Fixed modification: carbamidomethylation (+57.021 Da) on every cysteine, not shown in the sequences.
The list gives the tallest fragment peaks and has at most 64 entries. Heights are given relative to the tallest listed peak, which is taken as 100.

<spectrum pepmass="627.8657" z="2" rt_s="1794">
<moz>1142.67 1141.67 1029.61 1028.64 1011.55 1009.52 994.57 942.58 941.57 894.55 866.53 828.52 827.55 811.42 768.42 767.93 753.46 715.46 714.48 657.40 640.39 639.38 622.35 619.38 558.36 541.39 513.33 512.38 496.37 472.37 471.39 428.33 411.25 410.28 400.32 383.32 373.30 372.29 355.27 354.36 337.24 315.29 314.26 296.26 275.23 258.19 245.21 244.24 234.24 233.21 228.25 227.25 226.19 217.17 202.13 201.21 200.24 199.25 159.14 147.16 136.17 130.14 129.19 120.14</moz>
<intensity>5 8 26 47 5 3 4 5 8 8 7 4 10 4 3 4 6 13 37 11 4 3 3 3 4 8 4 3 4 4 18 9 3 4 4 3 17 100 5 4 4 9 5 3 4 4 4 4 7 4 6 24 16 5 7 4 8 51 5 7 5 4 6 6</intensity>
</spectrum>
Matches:
#1 ILSNLGWVPQK | secure
Theoretical neutral mass: 1253.7132 Da
Matched intensity: 75%
Backbone bonds with an ion: 10 of 10
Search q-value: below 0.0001
From protein: Aminopeptidase (Nmar_0957, A9A2E2)
Residues whose order the peaks leave open: none
Fragment matches: 372.29: y3, 199.25: a2, 1028.64: y9, 714.48: y6, 1029.61: y9 13C, 227.25: b2, 471.39: y4, 373.30: y3 13C, 715.46: y6 13C, 657.40: y5, 827.55: y7, 428.33: b4, 541.39: b5, 941.57: y8, 1141.67: y10, 866.53: b8-17, 147.16: y1, 129.19: y1-18, 942.58: y8 13C, 1142.67: y10 13C, 159.14: Imm-W, 314.26: b3, 1011.55: y9-17, 355.27: y3-17, 410.28: b4-18, 828.52: y7 13C, 472.37: y4 13C, 275.23: y2, 400.32: a4, 640.39: y5-17, 258.19: y2-17, 354.36: y3-18, 296.26: b3-18, 639.38: y5-18

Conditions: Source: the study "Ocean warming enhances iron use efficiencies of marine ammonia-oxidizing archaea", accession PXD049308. Organism(s): Nitrosopumilus maritimus SCM1. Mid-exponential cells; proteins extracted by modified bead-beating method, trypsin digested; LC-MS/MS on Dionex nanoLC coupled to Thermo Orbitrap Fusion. The enzyme used for digestion was trypsin. Run on Orbitrap Fusion. Low-resolution MS/MS; allow 0.5 m/z on fragment masses.